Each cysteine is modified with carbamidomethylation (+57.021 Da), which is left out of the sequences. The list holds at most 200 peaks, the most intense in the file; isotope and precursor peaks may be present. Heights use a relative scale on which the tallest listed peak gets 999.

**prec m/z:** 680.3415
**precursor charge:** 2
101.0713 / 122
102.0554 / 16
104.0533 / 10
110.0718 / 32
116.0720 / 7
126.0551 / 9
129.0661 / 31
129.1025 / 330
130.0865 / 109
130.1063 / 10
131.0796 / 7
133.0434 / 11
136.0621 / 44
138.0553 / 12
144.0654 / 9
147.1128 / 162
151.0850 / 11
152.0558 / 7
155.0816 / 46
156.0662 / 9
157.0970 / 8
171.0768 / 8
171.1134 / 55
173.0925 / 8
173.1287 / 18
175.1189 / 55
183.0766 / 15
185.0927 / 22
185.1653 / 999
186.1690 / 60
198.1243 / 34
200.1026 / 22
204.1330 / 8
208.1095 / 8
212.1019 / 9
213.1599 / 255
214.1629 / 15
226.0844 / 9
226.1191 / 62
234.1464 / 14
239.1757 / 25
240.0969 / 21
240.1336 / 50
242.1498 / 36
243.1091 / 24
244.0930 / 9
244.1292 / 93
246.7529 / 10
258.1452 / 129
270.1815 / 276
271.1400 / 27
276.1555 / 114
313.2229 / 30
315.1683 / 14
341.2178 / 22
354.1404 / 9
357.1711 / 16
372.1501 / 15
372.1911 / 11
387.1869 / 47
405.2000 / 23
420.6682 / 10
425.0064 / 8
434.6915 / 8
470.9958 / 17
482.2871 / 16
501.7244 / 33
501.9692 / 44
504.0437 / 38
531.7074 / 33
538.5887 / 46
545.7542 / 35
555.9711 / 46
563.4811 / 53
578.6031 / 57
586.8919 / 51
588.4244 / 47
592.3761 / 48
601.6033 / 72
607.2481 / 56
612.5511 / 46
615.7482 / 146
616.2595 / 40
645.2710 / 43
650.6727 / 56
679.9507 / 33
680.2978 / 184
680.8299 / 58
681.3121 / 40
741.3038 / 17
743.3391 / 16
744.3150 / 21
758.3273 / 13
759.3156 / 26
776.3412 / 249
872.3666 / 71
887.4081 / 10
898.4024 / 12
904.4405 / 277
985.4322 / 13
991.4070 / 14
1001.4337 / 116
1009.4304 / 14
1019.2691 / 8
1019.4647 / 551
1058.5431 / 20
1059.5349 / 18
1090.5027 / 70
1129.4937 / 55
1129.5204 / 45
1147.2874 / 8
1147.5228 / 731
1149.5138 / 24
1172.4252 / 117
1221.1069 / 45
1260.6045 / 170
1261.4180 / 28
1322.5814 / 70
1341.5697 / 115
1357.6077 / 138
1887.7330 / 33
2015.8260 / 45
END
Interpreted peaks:
- y1 +K, 147.1128
- y2 +E, 276.1555
- y3 +E, 405.2000
- y6 +NQE, 776.3412
- y7 +K, 904.4405
- y8 +N(+0.98), 1019.4647
- y9 +A, 1090.5027
- y9++, 545.7542
- y10 +G, 1147.5228
- y11 +I, 1260.6045
- b2 +VI, 213.1599
- b3 +G, 270.1815
- b4 +A, 341.2178
- y1-H2O, 129.1025
- y1-NH3, 130.0865
- y2-H2O, 258.1452
- y3-H2O, 387.1869
- y5-NH3, 645.2710
- y6-H2O, 758.3273
- y6-NH3, 759.3156
- y7-NH3, 887.4081
- y8-NH3++, 501.7244
- y10-H2O, 1129.5204
- a2, 185.1653
- a4, 313.2229
- internal GA, 129.0661
- internal IG, 171.1134
- internal IGA, 242.1498
- internal NQ, 243.1091
- internal GAN(+0.98), 244.0930
- internal N(+0.98)K, 244.1292
- internal AN(+0.98)K, 315.1683
- internal NQE-H2O, 354.1404
- internal NQE, 372.1501
- internal GAN(+0.98)K, 372.1911
- imm(Q), 101.0713
- imm(E), 102.0554
- y1-H2O iso1, 130.1063
- a2 iso1, 186.1690
- b2 iso1, 214.1629
Best candidate: VIGAN(+0.98)KNQEEEK
Reliability: 99%
Next best: none found
Mods: deamidation on N5
Theoretical neutral mass: 1358.6678 Da
Bond coverage: 9 of 11
Residues whose order the peaks leave open: N7-E9

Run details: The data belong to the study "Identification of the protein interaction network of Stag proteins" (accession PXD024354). The sample material stems from Homo sapiens. The sample: strain: HCT116 RAD21-mAID-mClover OsTIR1; material: chromatin-bound protein immunoprecipitate. Proteins were cut into peptides with trypsin. Acquisition was done on Q Exactive. Multiply charged fragments may be listed at their singly charged m/z, since the data were charge-deconvoluted.